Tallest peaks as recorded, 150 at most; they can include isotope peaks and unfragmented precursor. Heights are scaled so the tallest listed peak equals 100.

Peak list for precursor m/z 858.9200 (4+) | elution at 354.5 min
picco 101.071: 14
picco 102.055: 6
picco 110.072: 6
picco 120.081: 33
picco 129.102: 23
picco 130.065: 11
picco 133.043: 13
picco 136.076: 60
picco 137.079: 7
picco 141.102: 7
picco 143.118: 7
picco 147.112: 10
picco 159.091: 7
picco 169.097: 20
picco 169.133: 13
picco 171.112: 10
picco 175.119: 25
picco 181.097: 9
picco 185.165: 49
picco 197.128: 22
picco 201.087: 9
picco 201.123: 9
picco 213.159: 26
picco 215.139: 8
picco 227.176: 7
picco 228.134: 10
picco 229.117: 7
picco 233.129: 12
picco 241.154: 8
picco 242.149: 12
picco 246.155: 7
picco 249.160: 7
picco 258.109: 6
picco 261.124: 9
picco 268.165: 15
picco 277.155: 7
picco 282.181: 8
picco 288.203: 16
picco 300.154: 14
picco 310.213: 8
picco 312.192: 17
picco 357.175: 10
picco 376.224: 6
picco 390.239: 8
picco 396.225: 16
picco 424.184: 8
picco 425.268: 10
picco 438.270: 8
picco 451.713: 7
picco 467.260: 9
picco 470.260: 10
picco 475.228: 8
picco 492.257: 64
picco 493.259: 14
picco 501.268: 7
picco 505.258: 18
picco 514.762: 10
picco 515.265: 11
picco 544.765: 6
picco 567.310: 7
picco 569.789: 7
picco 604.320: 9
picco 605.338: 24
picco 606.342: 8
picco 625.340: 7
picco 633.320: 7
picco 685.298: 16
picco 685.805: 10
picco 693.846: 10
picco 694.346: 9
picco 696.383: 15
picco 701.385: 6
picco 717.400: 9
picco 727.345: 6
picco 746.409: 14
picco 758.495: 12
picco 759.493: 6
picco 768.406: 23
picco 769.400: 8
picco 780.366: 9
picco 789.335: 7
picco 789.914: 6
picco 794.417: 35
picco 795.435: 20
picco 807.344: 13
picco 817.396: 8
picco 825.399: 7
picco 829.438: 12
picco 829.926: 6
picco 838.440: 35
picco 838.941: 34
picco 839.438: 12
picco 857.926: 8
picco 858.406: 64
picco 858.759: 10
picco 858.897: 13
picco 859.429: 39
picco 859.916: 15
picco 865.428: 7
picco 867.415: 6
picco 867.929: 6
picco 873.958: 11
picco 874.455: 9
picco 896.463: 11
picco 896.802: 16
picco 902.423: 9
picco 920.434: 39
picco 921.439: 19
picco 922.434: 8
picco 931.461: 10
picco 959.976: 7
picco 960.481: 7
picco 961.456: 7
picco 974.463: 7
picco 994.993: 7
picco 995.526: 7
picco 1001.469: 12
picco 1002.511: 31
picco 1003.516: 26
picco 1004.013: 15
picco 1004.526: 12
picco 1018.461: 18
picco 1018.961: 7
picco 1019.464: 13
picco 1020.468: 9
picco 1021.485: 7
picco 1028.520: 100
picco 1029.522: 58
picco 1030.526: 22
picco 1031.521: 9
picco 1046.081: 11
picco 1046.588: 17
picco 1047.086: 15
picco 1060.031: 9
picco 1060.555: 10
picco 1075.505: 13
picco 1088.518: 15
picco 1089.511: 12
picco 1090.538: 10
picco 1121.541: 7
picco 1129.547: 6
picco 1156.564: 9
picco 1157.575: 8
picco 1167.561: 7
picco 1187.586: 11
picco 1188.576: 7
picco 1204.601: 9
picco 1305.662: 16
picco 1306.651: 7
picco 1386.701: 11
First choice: KC(cam)C(cam)GLTSLPAVQAPVIQEC(cam)YQPYYLPGYR picked at isotope +1 [0.90]
Modified residues: carbamidomethylation on C2, carbamidomethylation on C3 and carbamidomethylation on C19
Calculated mass: 3430.6512 Da
Intensity explained: 37%
Protein: Tektin-5 (TEKT5, Q96M29)
Position in protein: 17-45
Stretches of unproven order: K1-S7, P9-A10, Q12-A13, P14-Y20, P26-Y28
Annotation: 1028.520 -> y8+ | 492.257 -> y4+ | 136.076 -> imm Y | 1029.522 -> y8+ isotope | 920.434 -> b8+ | 175.119 -> y1+ | 605.338 -> y5+ | 768.406 -> y6+ | 1030.526 -> y8+ 2nd isotope | 921.439 -> b8+ isotope | 396.225 -> internal PAVQ | 268.165 -> internal PAV | 1088.518 -> b10+ | 493.259 -> y4+ isotope | 101.071 -> imm Q | 807.344 -> b7+ | 133.043 -> imm C(cam) | 1089.511 -> b10+ isotope | 515.265 -> y8++ isotope | 1386.701 -> b13+ | 1187.586 -> b11+ | 931.461 -> y7+ | 470.260 -> internal VIQE | 514.762 -> y8++ | 693.846 -> b13++ | 1156.564 -> y9+ | 694.346 -> b13++ isotope | 467.260 -> internal PAVQA | 902.423 -> b8-H2O+ | 1031.521 -> y8+ 3rd isotope | 424.184 -> internal PYY | 475.228 -> y4-NH3+ | 922.434 -> b8+ 2nd isotope | 438.270 -> internal PVIQ | 282.181 -> internal LPA | 606.342 -> y5+ isotope | 310.213 -> internal PVI | 1157.575 -> y9+ isotope | 451.713 -> b8-H2O++ | 789.335 -> b7-H2O+ | 567.310 -> internal PVIQE | 137.079 -> imm Y isotope | 544.765 -> b10++ | 1129.547 -> b20-H2O++ | 102.055 -> imm E | 727.345 -> internal PVIQEC(cam)

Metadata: Sampled organism(s): Homo sapiens. Sample details: material: ejaculated spermatozoa. Proteolysis: trypsin. Fragmentation: HCD.